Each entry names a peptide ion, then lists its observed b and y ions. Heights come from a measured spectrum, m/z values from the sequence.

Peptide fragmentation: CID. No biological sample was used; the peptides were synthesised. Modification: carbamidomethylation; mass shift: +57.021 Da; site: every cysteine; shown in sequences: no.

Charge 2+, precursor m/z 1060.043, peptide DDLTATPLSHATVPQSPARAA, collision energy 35
317.193=0.01[y3] 344.145=0.01[b3] 388.230=0.01[y4] 445.193=0.02[b4] 485.283=0.05[y5]
499.275=0.01[y10^2+] 516.230=0.03[b5] 526.256=0.01[b10^2+] 572.315=0.05[y6] 603.323=0.02[y12^2+]
612.299=0.01[b12^2+] 617.278=0.04[b6] 646.839=0.04[y13^2+] 700.374=0.02[y7] 703.381=0.01[y14^2+]
710.359=0.02[b14^2+] 714.330=0.03[b7] 751.907=0.17[y15^2+] 774.389=0.01[b15^2+] 797.426=1.00[y8]
802.431=0.08[y16^2+] 817.905=0.02[b16^2+] 827.415=0.03[b8] 837.950=0.09[y17^2+] 866.431=0.03[b17^2+]
888.474=0.07[y18^2+] 896.495=0.12[y9] 914.447=0.07[b9] 945.016=0.26[y19^2+] 980.000=0.08[b19^2+]
997.543=0.22[y10] 1002.529=0.18[y20^2+] 1015.519=0.25[b20^2+] 1051.505=0.05[b10] 1068.580=0.13[y11]
1122.543=0.08[b11] 1205.639=0.14[y12] 1223.590=0.06[b12] 1292.671=0.09[y13] 1322.659=0.30[b13]
1405.755=0.02[y14] 1419.711=0.01[b14] 1502.807=0.29[y15] 1547.770=0.02[b15] 1603.855=0.03[y16]
1634.802=0.01[b16] 1674.892=0.01[y17] 1775.940=0.01[y18] 1802.892=0.01[b18]

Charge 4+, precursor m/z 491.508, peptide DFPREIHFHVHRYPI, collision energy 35
229.131=0.04[y5^3+] 229.155=0.04[y2] 258.632=0.01[b4^2+] 262.154=0.01[y6^3+] 263.103=0.02[b2]
274.663=0.01[y4^2+] 307.840=0.01[y7^3+] 343.193=0.03[y5^2+] 348.175=0.01[b8^3+] 360.155=0.05[b3]
392.218=0.03[y3] 392.727=0.04[y6^2+] 393.861=0.02[b9^3+] 402.549=0.06[y9^3+] 440.244=0.16[y10^3+]
448.225=0.06[b7^2+] 461.256=0.03[y7^2+] 472.570=0.07[b11^3+] 483.258=0.18[y11^3+] 516.257=0.01[b4]
521.759=0.01[b8^2+] 534.791=0.08[y8^2+] 535.292=0.08[y12^3+] 548.319=0.03[y4] 567.643=1.00[y13^3+]
590.288=0.05[b9^2+] 603.320=0.08[y9^2+] 616.665=0.02[y14^3+] 639.823=0.02[b10^2+] 645.299=0.05[b5]
659.862=0.01[y10^2+] 685.378=0.04[y5] 708.352=0.01[b11^2+] 724.383=0.01[y11^2+] 758.383=0.01[b6]
784.446=0.02[y6] 786.403=0.01[b12^2+] 802.434=0.01[y12^2+] 895.442=0.01[b7] 916.461=0.01[b14^2+]
921.505=0.01[y7] 924.494=0.01[y14^2+] 1042.510=0.01[b8] 1068.574=0.01[y8]

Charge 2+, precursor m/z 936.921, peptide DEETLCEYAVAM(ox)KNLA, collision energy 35
317.182=0.01[y3] 374.119=0.01[b3] 417.231=0.01[y8^2+] 445.277=0.02[y4] 475.167=0.01[b4]
563.284=0.01[y10^2+] 588.251=0.01[b5] 592.312=0.03[y5] 643.299=0.01[y11^2+] 663.349=0.10[y6]
748.282=0.02[b6] 750.365=0.01[y13^2+] 762.418=0.06[y7] 778.834=0.02[b13^2+] 814.887=0.01[y14^2+]
833.455=0.04[y8] 835.855=0.25[b14^2+] 877.324=0.02[b7] 879.408=0.03[y15^2+] 892.398=1.00[b15^2+]
996.518=0.02[y9] 1040.388=0.03[b8] 1111.425=0.06[b9] 1125.561=0.01[y10] 1210.493=0.12[b10]
1281.530=0.04[b11] 1285.592=0.03[y11] 1398.676=0.01[y12] 1428.566=0.03[b12] 1499.723=0.01[y13]
1556.661=0.01[b13] 1670.704=0.01[b14]

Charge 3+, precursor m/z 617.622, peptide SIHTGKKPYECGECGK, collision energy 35
201.123=0.03[b2] 204.134=0.03[y2] 220.119=0.01[b4^2+] 247.107=0.01[y4^2+] 338.182=0.13[b3]
355.633=0.02[y6^2+] 364.165=0.14[y3] 376.724=0.02[b7^2+] 425.251=0.03[b8^2+] 439.230=0.06[b4]
493.208=0.05[y4] 496.251=0.05[b5] 506.782=0.04[b9^2+] 550.213=0.25[y9^2+] 550.229=0.25[y5]
571.304=0.08[b10^2+] 614.260=0.01[y10^2+] 624.346=0.02[b6] 651.319=0.04[b11^2+] 678.308=0.05[y11^2+]
706.818=0.35[y12^2+] 710.260=0.13[y6] 744.351=0.15[b13^2+] 752.441=0.11[b7] 757.342=0.95[y13^2+]
824.366=0.15[b14^2+] 825.872=1.00[y14^2+] 839.302=0.13[y7] 849.494=0.02[b8] 852.877=0.09[b15^2+]
1002.366=0.03[y8] 1012.557=0.01[b9] 1099.418=0.10[y9] 1141.600=0.01[b10] 1227.513=0.01[y10]

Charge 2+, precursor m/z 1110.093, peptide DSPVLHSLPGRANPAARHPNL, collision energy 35
343.198=0.01[y3] 399.187=0.01[b4] 480.257=0.01[y4] 502.264=0.01[b10^2+] 512.271=0.01[b5]
580.315=0.01[b11^2+] 608.837=0.01[y11^2+] 615.833=0.01[b12^2+] 636.358=0.01[y5] 637.347=0.01[y12^2+]
649.330=0.01[b6] 672.855=0.01[b13^2+] 685.874=0.01[y13^2+] 707.395=0.01[y6] 721.381=0.01[b14^2+]
736.362=0.02[b7] 742.416=0.01[y14^2+] 756.900=0.01[b15^2+] 778.432=0.01[y7] 785.932=0.01[y15^2+]
792.418=0.01[b16^2+] 849.446=0.04[b8] 854.461=0.02[y16^2+] 870.469=0.07[b17^2+] 875.485=0.05[y8]
911.003=0.01[y17^2+] 938.998=0.04[b18^2+] 946.499=0.01[b9] 960.537=0.01[y18^2+] 987.524=0.08[b19^2+]
989.528=0.02[y9] 1003.521=0.01[b10] 1009.064=0.06[y19^2+] 1044.546=0.31[b20^2+] 1052.580=1.00[y20^2+]
1060.565=0.03[y10] 1159.622=0.01[b11] 1216.666=0.01[y11] 1230.659=0.02[b12] 1273.687=0.01[y12]
1344.702=0.03[b13] 1370.740=0.02[y13] 1441.755=0.01[b14] 1483.824=0.01[y14] 1512.792=0.01[b15]
1570.856=0.01[y15] 1583.829=0.02[b16] 1707.915=0.01[y16] 1739.930=0.01[b17] 1820.999=0.01[y17]
1876.989=0.01[b18] 1920.068=0.01[y18]

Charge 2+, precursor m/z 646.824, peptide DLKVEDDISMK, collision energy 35
229.118=0.02[b2] 278.153=0.03[y2] 293.166=0.01[b5^2+] 357.213=0.07[b3] 365.185=0.07[y3]
408.193=0.01[b7^2+] 456.282=0.29[b4] 464.735=0.01[b8^2+] 478.269=0.30[y4] 508.251=0.01[b9^2+]
532.768=0.97[y9^2+] 585.324=0.08[b5] 589.310=0.84[y10^2+] 593.296=0.29[y5] 700.351=0.26[b6]
708.323=0.17[y6] 815.378=0.19[b7] 837.366=0.74[y7] 928.462=0.04[b8] 936.434=1.00[y8]
1015.494=0.05[b9] 1064.529=0.08[y9] 1146.535=0.05[b10]

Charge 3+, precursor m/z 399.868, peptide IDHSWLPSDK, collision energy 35
147.113=0.02[y1] 175.090=0.03[y3^2+] 223.616=0.36[y4^2+] 227.108=0.03[b4^2+] 229.118=0.01[b2]
262.140=0.01[y2] 280.158=0.02[y5^2+] 320.148=0.06[b5^2+] 349.172=0.05[y3] 366.177=0.03[b3]
373.198=0.03[y6^2+] 376.690=0.44[b6^2+] 416.714=0.02[y7^2+] 425.216=0.02[b7^2+] 446.225=1.00[y4]
453.209=0.01[b4] 468.732=0.04[b8^2+] 485.243=0.03[y8^2+] 526.246=0.04[b9^2+] 542.757=0.09[y9^2+]
559.309=0.04[y5] 639.289=0.29[b5] 745.388=0.01[y6] 752.373=0.14[b6] 832.420=0.01[y7]
849.425=0.01[b7]

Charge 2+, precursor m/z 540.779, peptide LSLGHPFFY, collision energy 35
182.081=0.32[y1] 201.123=0.15[b2] 303.174=0.01[b6^2+] 314.207=0.01[b3] 329.150=0.28[y2]
371.229=0.01[b4] 440.721=0.24[y7^2+] 450.242=0.38[b8^2+] 476.218=0.01[y3] 484.237=0.04[y8^2+]
508.288=0.42[b5] 573.271=0.38[y4] 605.341=0.02[b6] 710.330=0.02[y5] 752.409=0.33[b7]
767.351=0.34[y6] 880.435=0.58[y7] 899.477=1.00[b8] 967.467=0.21[y8]

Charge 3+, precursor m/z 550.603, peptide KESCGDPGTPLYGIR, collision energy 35
173.092=0.01[b3^2+] 173.116=0.01[y3^2+] 175.119=0.01[y1] 253.107=0.01[b4^2+] 254.648=0.01[y4^2+]
258.145=0.01[b2] 288.203=0.01[y2] 311.190=0.01[y5^2+] 339.132=0.02[b6^2+] 345.177=0.11[b3]
345.224=0.11[y3] 359.716=0.91[y6^2+] 387.658=0.01[b7^2+] 410.240=0.02[y7^2+] 416.169=0.02[b8^2+]
438.751=0.01[y8^2+] 466.693=0.37[b9^2+] 487.277=0.11[y9^2+] 505.208=0.02[b4] 508.288=0.20[y4]
515.219=0.02[b10^2+] 544.790=1.00[y10^2+] 562.229=0.01[b5] 571.761=0.06[b11^2+] 573.301=0.01[y11^2+]
621.372=0.11[y5] 653.293=0.13[b12^2+] 653.316=0.13[y12^2+] 677.256=0.74[b6] 681.803=0.02[b13^2+]
696.832=0.01[y13^2+] 718.425=0.40[y6] 738.345=0.03[b14^2+] 761.354=0.01[y14^2+] 774.309=0.01[b7]
819.472=0.01[y7] 831.330=0.05[b8] 876.494=0.01[y8] 932.378=0.33[b9] 973.547=0.01[y9]
1142.515=0.01[b11]

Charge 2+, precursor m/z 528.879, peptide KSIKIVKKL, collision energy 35
216.134=0.02[b2] 229.160=0.01[b4^2+] 244.184=0.01[y4^2+] 260.197=0.21[y2] 329.218=0.03[b3]
364.773=0.01[y6^2+] 388.292=0.08[y3] 399.284=0.08[b7^2+] 421.315=0.01[y7^2+] 457.313=0.07[b4]
463.331=1.00[b8^2+] 464.831=0.28[y8^2+] 487.360=0.07[y4] 570.397=0.06[b5] 600.444=0.07[y5]
669.466=0.15[b6] 728.539=0.07[y6] 797.561=0.37[b7] 841.623=0.06[y7] 925.656=0.01[b8]
928.655=0.20[y8]

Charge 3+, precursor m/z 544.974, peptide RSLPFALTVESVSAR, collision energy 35
175.119=0.04[y1] 179.116=0.01[b3^2+] 216.632=0.01[y4^2+] 244.140=0.01[b2] 246.156=0.25[y2]
260.148=0.01[y5^2+] 301.176=0.01[b5^2+] 324.669=0.02[y6^2+] 333.188=0.50[y3] 336.695=0.03[b6^2+]
357.224=0.03[b3] 374.203=0.09[y7^2+] 393.237=0.12[b7^2+] 424.727=0.14[y8^2+] 432.257=0.29[y4]
443.761=0.38[b8^2+] 454.277=0.01[b4] 481.269=0.07[y9^2+] 493.295=0.19[b9^2+] 519.289=0.41[y5]
557.816=0.27[b10^2+] 590.322=0.01[y11^2+] 601.332=0.41[b11^2+] 601.346=0.41[b5] 638.848=0.02[y12^2+]
648.331=1.00[y6] 650.867=0.17[b12^2+] 672.383=0.16[b6] 694.383=0.47[b13^2+] 695.390=0.16[y13^2+]
729.901=0.05[b14^2+] 738.906=0.01[y14^2+] 747.400=0.18[y7] 785.467=0.16[b7] 848.447=0.09[y8]
886.515=0.10[b8] 961.531=0.01[y9] 985.583=0.02[b9] 1032.568=0.01[y10] 1114.625=0.01[b10]
1201.658=0.01[b11] 1276.690=0.01[y12]

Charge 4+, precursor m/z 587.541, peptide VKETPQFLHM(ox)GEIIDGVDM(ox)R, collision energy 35
175.119=0.01[y1] 179.110=0.01[b3^2+] 219.094=0.01[y3^2+] 228.171=0.01[b2] 268.628=0.02[y4^2+]
278.160=0.01[b5^2+] 297.139=0.03[y5^2+] 322.154=0.06[y2] 342.190=0.02[b6^2+] 354.653=0.09[y6^2+]
357.213=0.01[b3] 409.878=0.02[b10^3+] 411.195=0.07[y7^2+] 415.724=0.01[b7^2+] 437.181=0.36[y3]
458.261=0.02[b4] 467.737=0.01[y8^2+] 468.880=0.01[y12^3+] 471.899=0.08[b12^3+] 472.266=0.08[b8^2+]
506.574=0.01[y13^3+] 509.594=0.05[b13^3+] 532.258=0.01[y9^2+] 536.250=0.07[y4] 547.289=0.23[b14^3+]
555.314=0.01[b5] 560.769=0.01[y10^2+] 585.631=0.01[b15^3+] 593.271=0.05[y5] 604.638=0.04[b16^3+]
614.313=0.01[b10^2+] 630.634=0.01[y16^3+] 634.286=0.01[y11^2+] 637.661=0.02[b17^3+] 664.317=0.01[y17^3+]
683.372=0.01[b6] 702.816=0.05[y12^2+] 707.331=0.23[y18^3+] 707.345=0.23[b12^2+] 708.298=0.36[y6]
750.029=0.02[y19^3+] 759.358=0.02[y13^2+] 763.887=1.00[b13^2+] 820.429=0.28[b14^2+] 821.382=0.11[y7]
830.441=0.01[b7] 832.892=0.01[y14^2+] 877.943=0.10[b15^2+] 896.921=0.01[y15^2+] 906.453=0.16[b16^2+]
934.466=0.01[y8] 943.525=0.01[b8] 945.448=0.01[y16^2+] 955.988=0.01[b17^2+] 1013.501=0.01[b18^2+]
1060.493=0.01[y18^2+] 1063.509=0.01[y9] 1080.584=0.01[b9]

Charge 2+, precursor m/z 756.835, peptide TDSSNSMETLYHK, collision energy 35
217.082=0.01[b2] 284.172=0.08[y2] 304.114=0.03[b3] 391.146=0.01[b4] 447.235=0.14[y3]
461.229=0.04[y7^2+] 505.189=0.02[b5] 560.319=0.13[y4] 561.766=0.04[y9^2+] 592.221=0.07[b6]
605.282=0.11[y10^2+] 648.798=1.00[y11^2+] 661.367=0.28[y5] 683.783=0.03[b12^2+] 706.312=0.16[y12^2+]
723.261=0.14[b7] 790.409=0.35[y6] 852.304=0.09[b8] 921.450=0.27[y7] 953.352=0.03[b9]
1008.482=0.33[y8] 1066.436=0.04[b10] 1122.525=0.19[y9] 1209.557=0.07[y10] 1229.499=0.03[b11]
1296.589=0.07[y11]

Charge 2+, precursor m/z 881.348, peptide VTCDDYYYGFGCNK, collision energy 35
261.156=0.02[y2] 361.154=0.01[b3] 421.186=0.04[y3] 423.184=0.01[y7^2+] 476.181=0.04[b4]
478.208=0.39[y4] 586.247=0.01[y9^2+] 591.208=0.10[b5] 625.276=0.18[y5] 643.761=0.01[y10^2+]
682.298=0.98[y6] 701.274=0.01[y11^2+] 754.271=0.16[b6] 781.290=0.53[y12^2+] 831.814=0.17[y13^2+]
845.361=1.00[y7] 917.335=0.25[b7] 1008.424=0.74[y8] 1080.398=0.35[b8] 1137.419=0.08[b9]
1171.488=0.35[y9] 1284.488=0.30[b10] 1286.515=0.19[y10] 1341.509=0.05[b11] 1401.542=0.22[y11]
1501.540=0.04[b12] 1561.572=0.13[y12] 1615.583=0.04[b13] 1662.620=0.01[y13]